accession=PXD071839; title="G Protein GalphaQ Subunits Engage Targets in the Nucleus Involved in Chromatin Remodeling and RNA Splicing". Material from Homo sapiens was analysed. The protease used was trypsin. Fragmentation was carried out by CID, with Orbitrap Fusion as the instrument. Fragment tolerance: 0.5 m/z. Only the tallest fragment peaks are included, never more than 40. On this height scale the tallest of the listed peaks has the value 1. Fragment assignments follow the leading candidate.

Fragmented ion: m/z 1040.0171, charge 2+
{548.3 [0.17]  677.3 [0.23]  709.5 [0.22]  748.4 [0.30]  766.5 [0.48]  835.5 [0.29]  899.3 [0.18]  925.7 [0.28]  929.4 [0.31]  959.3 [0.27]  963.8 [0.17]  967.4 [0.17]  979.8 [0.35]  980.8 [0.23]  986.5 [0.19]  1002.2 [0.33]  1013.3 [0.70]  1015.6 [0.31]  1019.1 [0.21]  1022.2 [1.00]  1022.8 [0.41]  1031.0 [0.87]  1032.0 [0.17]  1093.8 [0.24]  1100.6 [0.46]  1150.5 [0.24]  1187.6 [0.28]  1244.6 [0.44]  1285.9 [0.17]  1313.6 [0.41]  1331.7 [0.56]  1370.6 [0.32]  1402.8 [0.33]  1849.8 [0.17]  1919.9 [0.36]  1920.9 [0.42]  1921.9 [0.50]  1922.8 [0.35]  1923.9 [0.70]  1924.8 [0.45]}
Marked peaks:
- 709.5: y5
- 766.5: y6 +G
- 929.4: y7 +Y
- 986.5: y8 +G
- 1100.6: y10 +GG
- 1187.6: y11 +S
- 1244.6: y12 +G
- 1331.7: y13 +S
- 1402.8: y14 +A
- 548.3: b3 +[TMTpro]-GGE
- 677.3: b4 +E
- 748.4: b5 +A
- 835.5: b6 +S
- 1150.5: b11
- 1313.6: b12 +Y
- 1370.6: b13 +G
- 1031.0: parent-H2O 2+
Best candidate: [TMTpro]-GGEEASGSGGGYGGGSGK[TMTpro]
Reliability: firm
Alternatives: none
Share of listed intensity explained: 43% | Cleavages seen: 10 of 17 | Protein: Keratin, type I cytoskeletal 9 (KRT9, P35527) | Location: 602-619 | Observed mass: 2078.020 Da | Specificity: one end was not made by the enzyme | Residues the ladder does not order: G1-E3, G14-K18